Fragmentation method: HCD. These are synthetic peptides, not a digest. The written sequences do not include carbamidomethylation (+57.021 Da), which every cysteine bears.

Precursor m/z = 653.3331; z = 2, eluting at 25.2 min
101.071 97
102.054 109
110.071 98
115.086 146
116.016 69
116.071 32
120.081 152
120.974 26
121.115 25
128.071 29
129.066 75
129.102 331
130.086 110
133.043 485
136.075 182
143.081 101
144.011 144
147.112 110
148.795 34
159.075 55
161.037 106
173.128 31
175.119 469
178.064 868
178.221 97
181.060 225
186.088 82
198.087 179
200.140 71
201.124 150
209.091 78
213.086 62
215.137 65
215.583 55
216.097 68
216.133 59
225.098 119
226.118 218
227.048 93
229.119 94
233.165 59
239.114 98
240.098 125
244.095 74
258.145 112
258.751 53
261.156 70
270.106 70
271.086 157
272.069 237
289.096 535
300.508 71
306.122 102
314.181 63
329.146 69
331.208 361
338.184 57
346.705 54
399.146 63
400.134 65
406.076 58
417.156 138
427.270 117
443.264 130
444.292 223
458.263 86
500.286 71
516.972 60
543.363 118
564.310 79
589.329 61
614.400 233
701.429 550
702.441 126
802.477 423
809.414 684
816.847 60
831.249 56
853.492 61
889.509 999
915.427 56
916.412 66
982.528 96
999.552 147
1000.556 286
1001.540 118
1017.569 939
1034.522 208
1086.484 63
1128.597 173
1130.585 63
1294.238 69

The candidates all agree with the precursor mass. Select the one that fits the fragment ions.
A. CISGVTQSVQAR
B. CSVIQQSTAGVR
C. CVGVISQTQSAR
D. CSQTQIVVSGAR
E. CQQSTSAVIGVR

The answer is E. In terms of matched b and y ions, the counts are 1 for A, 2 for B, 1 for C, 2 for D and 11 for E.

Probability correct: 99%
Assignments: [(175.119, "y1"), (331.208, "y3"), (444.292, "y4"), (543.363, "y5"), (614.400, "y6"), (701.429, "y7"), (802.477, "y8"), (889.509, "y9"), (1017.569, "y10"), (289.096, "b2"), (417.156, "b3"), (314.181, "y3-NH3"), (427.270, "y4-NH3"), (999.552, "y10-H2O"), (500.286, "y10-H2O^2"), (1128.597, "y11-NH3"), (564.310, "y11-H2O^2"), (271.086, "b2-H2O"), (272.069, "b2-NH3"), (399.146, "b3-H2O"), (133.043, "a1"), (159.075, "internal SA"), (198.087, "internal QS-H2O"), (216.097, "internal QS"), (258.145, "internal SAV"), (101.071, "immonium Q")]